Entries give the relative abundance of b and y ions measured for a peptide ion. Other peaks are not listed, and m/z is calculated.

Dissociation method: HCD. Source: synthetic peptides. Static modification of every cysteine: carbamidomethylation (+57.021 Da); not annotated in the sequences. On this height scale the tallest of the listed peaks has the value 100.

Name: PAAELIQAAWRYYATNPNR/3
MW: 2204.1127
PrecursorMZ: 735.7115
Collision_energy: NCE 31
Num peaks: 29
169.097 38 b2
175.119 4 y1
240.134 21 b3
369.177 25 b4
386.215 3 y3
482.261 16 b5
500.258 1 y4
577.789 3 y9^2
595.345 5 b6
601.305 3 y5
604.333 3 b11^2
670.828 6 y10^2
672.342 4 y6
685.864 1 b12^2
706.347 11 y11^2
723.404 1 b7
741.865 19 y12^2
794.441 1 b8
805.895 51 y13^2
835.406 3 y7
853.438 1 b15^2
862.437 58 y14^2
865.478 1 b9
910.460 3 b16^2
918.979 50 y15^2
983.500 39 y16^2
998.469 4 y8
1019.019 100 y17^2
1054.537 63 y18^2

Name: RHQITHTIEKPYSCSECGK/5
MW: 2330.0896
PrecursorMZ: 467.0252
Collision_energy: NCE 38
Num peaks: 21
147.113 39 y1
147.587 39 b2^2
204.134 66 y2
211.617 27 b3^2
294.167 50 b2
364.165 100 y3
387.212 45 b6^2
422.226 35 b3
437.736 46 b7^2
493.208 25 y4
494.278 10 b8^2
531.283 14 b13^3
535.310 20 b4
544.213 18 y9^2
558.799 44 b9^2
580.240 47 y5
636.358 47 b5
740.270 22 y6
827.302 24 y7
990.366 11 y8
1087.418 28 y9

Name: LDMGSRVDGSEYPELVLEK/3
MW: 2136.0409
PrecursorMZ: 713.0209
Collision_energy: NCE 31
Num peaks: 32
147.113 16 y1
229.118 44 b2
276.155 14 y2
360.159 1 b3
389.239 33 y3
414.247 64 y7^2
417.180 1 b4
488.308 15 y4
495.779 8 y8^2
509.735 1 b10^2
601.392 18 y5
655.788 2 b12^2
660.313 4 b6
730.435 17 y6
759.382 3 b7
768.835 4 b14^2
825.377 1 b15^2
827.487 100 y7
860.941 4 y15^2
874.409 11 b8
889.452 26 y16^2
931.430 4 b9
954.972 43 y17^2
990.551 13 y8
1012.486 30 y18^2
1018.462 9 b10
1147.505 54 b11
1206.625 1 y10
1263.647 4 y11
1310.568 16 b12
1536.663 1 b14
1748.816 1 b16

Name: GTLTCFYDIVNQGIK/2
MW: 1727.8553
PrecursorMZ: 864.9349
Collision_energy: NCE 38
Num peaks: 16
147.113 24 y1
159.076 19 b2
260.197 8 y2
272.160 8 b3
317.218 45 y3
373.208 26 b4
445.277 38 y4
533.239 3 b5
559.320 100 y5
658.388 63 y6
771.472 36 y7
886.499 47 y8
1049.563 44 y9
1196.631 25 y10
1356.662 12 y11
1457.709 4 y12

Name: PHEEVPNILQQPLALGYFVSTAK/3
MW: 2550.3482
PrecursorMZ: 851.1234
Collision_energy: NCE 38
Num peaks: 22
147.113 16 y1
218.150 8 y2
235.119 40 b2
253.153 7 y5^2
319.198 6 y3
364.162 10 b3
402.188 11 b7^2
406.230 28 y4
458.730 13 b8^2
493.204 35 b4
505.298 11 y5
592.273 100 b5
652.366 18 y6
803.368 62 b7
815.430 10 y7
872.451 31 y8
916.452 40 b8
985.535 22 y9
1029.536 20 b9
1056.572 16 y10
1157.595 10 b10
1266.709 36 y12

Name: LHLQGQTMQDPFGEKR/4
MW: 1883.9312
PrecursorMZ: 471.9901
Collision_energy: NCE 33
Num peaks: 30
175.119 21 y1
246.650 2 b4^2
251.150 63 b2
275.161 9 b5^2
303.214 31 y2
318.677 5 y5^2
326.166 2 y8^3
339.190 3 b6^2
364.234 33 b3
367.203 100 y6^2
369.847 1 y9^3
389.714 2 b7^2
424.717 15 y7^2
432.257 4 y3
455.234 1 b8^2
465.222 1 y12^3
488.746 18 y8^2
489.278 53 y4
492.293 19 b4
549.314 14 b5
554.266 15 y9^2
604.790 11 y10^2
636.346 27 y5
677.373 16 b6
697.330 1 y12^2
733.399 100 y6
778.421 8 b7
848.426 21 y7
976.485 11 y8
1107.525 2 y9

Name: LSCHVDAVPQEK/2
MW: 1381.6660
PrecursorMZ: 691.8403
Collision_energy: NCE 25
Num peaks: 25
147.113 7 y1
201.123 2 b2
276.155 9 y2
361.154 2 b3
404.214 3 y3
490.237 1 b9^2
498.213 15 b4
501.267 100 y4
511.767 17 y9^2
591.782 34 y10^2
597.281 25 b5
600.335 7 y5
618.788 2 b11^2
635.298 23 y11^2
671.372 16 y6
712.308 12 b6
783.345 18 b7
786.399 32 y7
882.414 74 b8
885.468 19 y8
979.467 1 b9
1022.527 12 y9
1107.525 5 b10
1182.557 1 y10
1236.568 4 b11

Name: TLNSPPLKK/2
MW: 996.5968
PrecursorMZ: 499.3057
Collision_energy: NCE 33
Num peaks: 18
147.113 8 y1
215.139 39 b2
275.208 7 y2
291.702 2 y5^2
329.182 7 b3
335.218 2 y6^2
388.292 1 y3
392.240 5 y7^2
416.214 3 b4
448.782 6 y8^2
485.345 12 y4
513.267 1 b5
582.397 80 y5
610.320 1 b6
669.429 36 y6
723.404 1 b7
783.472 100 y7
896.556 4 y8

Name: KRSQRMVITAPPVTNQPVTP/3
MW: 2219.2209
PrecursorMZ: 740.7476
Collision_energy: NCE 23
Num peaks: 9
116.071 22 y1
217.118 27 y2
413.239 11 y4
586.340 9 b10^2
732.927 23 b13^2
840.472 13 b15^2
904.502 100 b16^2
1002.562 43 b18^2
1053.086 14 b19^2